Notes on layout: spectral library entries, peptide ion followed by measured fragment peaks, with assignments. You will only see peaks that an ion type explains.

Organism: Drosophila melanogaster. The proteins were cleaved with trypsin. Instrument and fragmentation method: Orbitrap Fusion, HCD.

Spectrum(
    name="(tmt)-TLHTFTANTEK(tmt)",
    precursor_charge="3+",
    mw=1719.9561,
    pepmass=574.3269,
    peaks={791.447: (0.13, "y5"), 720.407: (0.14, "y4"), 606.366: (0.11, "y3"), 581.360: (0.23, "b3"), 505.318: (0.11, "y2"), 444.301: (0.70, "b2"), 416.306: (0.11, "a2"), 376.274: (0.74, "y1"), 341.708: (0.25, "b4++"), 332.703: (0.09, "b4-H2O++"), 331.217: (0.26, "b1"), 291.184: (0.19, "b3++"), 230.169: (0.87, "intact tag"), 120.081: (0.12, "imm(F)"), 110.071: (1.00, "imm(H)")}
)
ID confidence: 0.99

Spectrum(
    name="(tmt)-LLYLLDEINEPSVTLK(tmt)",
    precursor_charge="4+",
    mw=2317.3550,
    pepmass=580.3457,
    peaks={1089.645: (0.18, "b7"), 960.598: (0.31, "b6"), 732.485: (0.68, "b4"), 619.402: (1.00, "b3"), 590.406: (0.78, "y3"), 489.360: (0.45, "y2"), 456.338: (0.70, "b2"), 376.276: (0.73, "y1"), 343.254: (0.29, "b1"), 315.260: (0.12, "a1"), 245.076: (0.32, "int(DE)"), 244.093: (0.20, "int(NE)"), 230.170: (0.28, "intact tag"), 229.118: (0.17, "int(LD)"), 226.082: (0.19, "int(NE-H2O)"), 185.092: (0.18, "int(PS)"), 136.076: (0.25, "imm(Y)")}
)
ID confidence: 0.99

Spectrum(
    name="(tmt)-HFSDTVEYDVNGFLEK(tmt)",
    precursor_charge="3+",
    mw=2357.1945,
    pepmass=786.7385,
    peaks={1423.680: (0.05, "b10 isotope"), 1422.673: (0.05, "b10"), 1323.607: (0.21, "b9"), 1208.577: (0.05, "b8"), 1045.516: (0.46, "b7"), 1017.517: (0.08, "a7"), 936.535: (0.38, "y6"), 919.512: (0.10, "y6-NH3"), 916.472: (0.39, "b6"), 898.461: (0.11, "b6-H2O"), 888.477: (0.14, "a6"), 822.492: (0.34, "y5"), 817.404: (0.70, "b5"), 799.391: (0.27, "b5-H2O"), 789.410: (0.07, "a5"), 765.469: (0.22, "y4"), 716.356: (0.66, "b4"), 662.306: (0.06, "b9++"), 618.401: (0.91, "y3"), 601.329: (0.15, "b3"), 583.316: (0.05, "b3-H2O"), 523.261: (0.26, "b7++"), 514.297: (0.22, "b2"), 505.318: (0.88, "y2"), 487.307: (0.15, "y2-H2O"), 458.739: (0.14, "b6++"), 449.734: (0.07, "b6-H2O++"), 409.205: (0.60, "b5++"), 408.139: (0.06, "int(EYD)"), 400.200: (0.61, "b5-H2O++"), 390.130: (0.10, "int(EYD-H2O)"), 376.275: (1.00, "y1"), 367.228: (0.32, "b1"), 358.682: (0.46, "b4++"), 349.676: (0.05, "b4-H2O++"), 339.234: (0.09, "a1"), 319.140: (0.19, "int(NGF)"), 301.168: (0.06, "b3++"), 279.098: (0.16, "int(YD)"), 271.139: (0.06, "int(VNG)"), 251.102: (0.05, "int(YD-CO)"), 230.170: (0.91, "intact tag"), 229.118: (0.10, "int(VE)"), 215.103: (0.06, "int(DV)"), 187.107: (0.16, "int(DV-CO)"), 172.071: (0.16, "int(NG)"), 136.076: (0.67, "imm(Y)"), 120.081: (0.64, "imm(F)"), 110.071: (0.09, "imm(H)")}
)
ID confidence: 0.99

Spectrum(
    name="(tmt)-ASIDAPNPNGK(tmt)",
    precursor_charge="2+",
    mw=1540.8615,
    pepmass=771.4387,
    peaks={1241.665: (0.04, "y10"), 1154.641: (0.03, "y9"), 1041.551: (0.11, "y8"), 926.525: (0.28, "y7"), 898.482: (0.21, "b7"), 870.486: (0.07, "a7"), 855.488: (0.41, "y6"), 784.441: (0.04, "b6"), 762.924: (0.06, "parent-NH3++"), 762.432: (0.07, "parent-H2O++"), 758.434: (0.08, "y5"), 741.409: (0.04, "y5-NH3"), 687.387: (0.26, "b5"), 659.395: (0.07, "a5"), 644.393: (0.56, "y4"), 627.364: (0.04, "y4-NH3"), 626.383: (0.03, "y4-H2O"), 616.350: (1.00, "b4"), 547.339: (0.04, "y3"), 501.323: (0.11, "b3"), 473.328: (0.12, "a3"), 433.296: (0.17, "y2"), 388.239: (0.28, "b2"), 387.187: (0.03, "int(SIDA)"), 376.276: (0.10, "y1"), 360.245: (0.04, "a2"), 301.206: (0.18, "b1"), 273.212: (0.09, "a1"), 230.170: (0.49, "intact tag"), 212.103: (0.07, "int(PN)")}
)
ID confidence: 0.99